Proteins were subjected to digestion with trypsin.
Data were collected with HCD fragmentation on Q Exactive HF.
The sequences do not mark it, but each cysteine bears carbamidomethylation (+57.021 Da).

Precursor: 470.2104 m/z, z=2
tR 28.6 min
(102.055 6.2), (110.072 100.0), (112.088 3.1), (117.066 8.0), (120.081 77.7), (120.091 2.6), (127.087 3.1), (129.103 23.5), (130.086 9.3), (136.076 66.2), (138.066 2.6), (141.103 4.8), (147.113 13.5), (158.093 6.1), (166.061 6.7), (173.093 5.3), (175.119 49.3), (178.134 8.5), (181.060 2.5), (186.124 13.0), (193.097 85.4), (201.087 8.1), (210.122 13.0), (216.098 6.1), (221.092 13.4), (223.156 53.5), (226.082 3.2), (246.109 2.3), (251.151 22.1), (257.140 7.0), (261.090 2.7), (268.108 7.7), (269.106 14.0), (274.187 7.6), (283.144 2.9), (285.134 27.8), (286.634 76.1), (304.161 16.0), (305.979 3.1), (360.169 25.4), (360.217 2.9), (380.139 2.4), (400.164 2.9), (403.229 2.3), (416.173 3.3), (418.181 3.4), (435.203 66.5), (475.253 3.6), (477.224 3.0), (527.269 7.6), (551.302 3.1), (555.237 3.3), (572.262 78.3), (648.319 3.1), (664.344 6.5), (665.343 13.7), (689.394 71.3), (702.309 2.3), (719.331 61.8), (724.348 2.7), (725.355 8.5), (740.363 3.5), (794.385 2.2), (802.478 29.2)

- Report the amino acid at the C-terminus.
  R, that is, arginine.

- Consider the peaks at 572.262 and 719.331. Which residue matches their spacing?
  Delta = 147.069; match: phenylalanine (F) (residue mass 147.068).

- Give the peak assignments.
  102.06 (immonium E) | 110.07 (immonium H) | 112.09 (immonium R-NH3) | 120.08 (immonium F) | 136.08 (immonium Y) | 158.09 (y1-NH3) | 175.12 (y1) | 193.10 (a2) | 221.09 (b2) | 257.14 (internal-FH-CO) | 261.09 (internal-ME) | 269.11 (internal-HM) | 285.13 (internal-FH) | 286.63 (y4++) | 304.16 (y2) | 360.17 (y5++) | 416.17 (internal-FHM) | 418.18 (y3-NH3) | 435.20 (y3) | 555.24 (y4-NH3) | 572.26 (y4) | 702.31 (y5-NH3) | 719.33 (y5)

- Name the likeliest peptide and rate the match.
  GYFHMER [98%]

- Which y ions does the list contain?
  y1, y2, y3, y4 and y5.

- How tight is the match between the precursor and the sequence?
  The m/z calculates to 470.2107, so the error is -0.7 ppm.

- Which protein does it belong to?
  Uncharacterized protein (CD630_27160, Q183F1), residues 178 to 184.

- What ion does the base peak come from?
  m/z 110.072 is identified as immonium H, representing the immonium ion of histidine.